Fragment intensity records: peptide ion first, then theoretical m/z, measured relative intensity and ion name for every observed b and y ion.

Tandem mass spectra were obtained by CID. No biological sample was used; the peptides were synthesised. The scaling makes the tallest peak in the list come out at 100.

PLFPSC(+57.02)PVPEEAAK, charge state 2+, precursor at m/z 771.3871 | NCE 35
358.213 9 b_3
418.230 1 y_4
500.742 1 y_9(2+)
592.784 11 y_11(2+)
644.325 10 y_6
666.319 37 y_12(2+)
702.328 4 b_6
743.393 100 y_7
840.446 15 y_8
898.449 4 b_8
1000.477 3 y_9
1087.509 3 y_10
1184.562 46 y_11
1253.587 1 b_11
1331.630 5 y_12
1395.661 1 b_13

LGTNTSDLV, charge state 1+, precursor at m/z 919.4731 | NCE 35
487.251 4 b_5
534.277 3 y_5
574.283 1 b_6
648.320 2 y_6
689.310 33 b_7
749.368 13 y_7
802.394 100 b_8

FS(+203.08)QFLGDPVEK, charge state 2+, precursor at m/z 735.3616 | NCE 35
276.155 2 y_2
375.224 3 y_3
438.187 3 b_2
472.277 76 y_4
516.772 20 y_9(2+)
566.246 2 b_3
587.304 13 y_5
644.325 100 y_6
661.827 3 y_10(2+)
713.314 27 b_4
757.409 38 y_7
826.398 1 b_5
904.477 50 y_8
998.447 25 b_7
1032.536 12 y_9
1322.647 1 y_10
1323.610 5 b_10

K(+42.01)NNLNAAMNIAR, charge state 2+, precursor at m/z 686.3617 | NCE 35
246.156 19 y_2
285.156 21 b_2
359.240 15 y_3
373.703 2 y_7(2+)
384.704 4 b_7(2+)
399.199 20 b_3
430.724 3 y_8(2+)
450.224 3 b_8(2+)
473.283 55 y_4
487.266 3 y_9(2+)
507.245 2 b_9(2+)
512.283 59 b_4
544.287 4 y_10(2+)
563.787 10 b_10(2+)
599.306 6 b_11(2+)
601.309 4 y_11(2+)
604.324 51 y_5
626.326 20 b_5
675.361 67 y_6
697.363 10 b_6
746.398 50 y_7
768.400 11 b_7
860.441 100 y_8
899.440 16 b_8
973.525 30 y_9
1013.483 9 b_9
1087.568 49 y_10
1126.567 19 b_10
1197.604 11 b_11
1201.611 5 y_11

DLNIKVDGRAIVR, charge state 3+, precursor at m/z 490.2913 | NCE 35
175.119 2 y_1
229.118 2 b_2
336.219 100 y_6(2+)
343.161 5 b_3
393.733 4 y_7(2+)
399.721 2 b_7(2+)
428.232 1 b_8(2+)
443.267 9 y_8(2+)
456.245 3 b_4
458.309 4 y_4
506.283 2 b_9(2+)
507.314 27 y_9(2+)
563.856 10 y_10(2+)
620.878 16 y_11(2+)
647.878 1 b_12(2+)
671.431 1 y_6
683.409 4 b_6
798.436 30 b_7

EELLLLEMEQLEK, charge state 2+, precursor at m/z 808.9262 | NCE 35
259.092 3 b_2
276.155 5 y_2
372.177 11 b_3
389.239 11 y_3
453.715 1 y_7(2+)
485.261 14 b_4
517.298 23 y_4
598.345 25 b_5
623.342 1 y_10(2+)
646.341 30 y_5
679.884 5 y_11(2+)
711.429 33 b_6
777.381 45 y_6
840.471 17 b_7
906.424 97 y_7
971.512 19 b_8
1019.508 100 y_8
1100.554 25 b_9
1132.592 56 y_9
1228.613 16 b_10
1245.676 14 y_10
1341.697 15 b_11
1358.760 6 y_11
1470.740 30 b_12

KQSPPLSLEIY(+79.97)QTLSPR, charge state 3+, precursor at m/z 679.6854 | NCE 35
272.172 26 y_2
326.195 1 b_6(2+)
344.193 4 b_3
351.201 1 y_6(2+)
359.204 100 y_3
369.711 1 b_7(2+)
472.288 15 y_4
490.774 7 b_9(2+)
529.258 9 y_8(2+)
538.298 3 b_5
547.316 12 b_10(2+)
573.336 8 y_5
593.779 9 y_9(2+)
650.321 4 y_10(2+)
651.382 16 b_6
668.831 11 b_11(2+)
693.837 3 y_11(2+)
701.394 5 y_6
732.860 10 b_12(2+)
738.414 3 b_7
750.379 3 y_12(2+)
783.384 26 b_13(2+)
798.905 2 y_13(2+)
839.926 100 b_14(2+)
847.432 5 y_14(2+)
851.499 9 b_8
883.442 50 b_15(2+)
890.948 2 y_15(2+)
931.969 1 b_16(2+)
944.424 13 y_7
954.977 1 y_16(2+)
980.541 10 b_9
1057.508 4 y_8
1093.625 2 b_10
1336.655 1 b_11

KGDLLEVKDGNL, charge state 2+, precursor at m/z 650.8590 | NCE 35
186.124 2 b_2
246.145 3 y_2
301.151 29 b_3
303.166 3 y_3
387.703 2 y_7(2+)
414.235 21 b_4
418.193 5 y_4
442.266 3 b_8(2+)
499.779 31 b_9(2+)
500.787 3 y_9(2+)
527.319 52 b_5
528.290 43 b_10(2+)
546.288 64 y_5
558.301 2 y_10(2+)
585.312 53 b_11(2+)
645.357 12 y_6
656.361 26 b_6
755.430 100 b_7
774.399 66 y_7
883.525 38 b_8
887.483 50 y_8
998.552 19 b_9
1000.567 33 y_9
1055.573 14 b_10
1115.594 10 y_10
1172.616 41 y_11

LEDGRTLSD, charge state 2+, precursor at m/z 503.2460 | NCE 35
221.077 13 y_2
243.134 29 b_2
334.161 2 y_3
358.161 6 b_3
382.183 2 y_7(2+)
393.211 3 b_7(2+)
415.182 4 b_4
435.209 3 y_4
436.727 25 b_8(2+)
446.704 5 y_8(2+)
571.283 4 b_5
591.310 2 y_5
648.331 11 y_6
672.331 6 b_6
763.358 100 y_7
785.415 31 b_7
872.447 5 b_8
892.401 8 y_8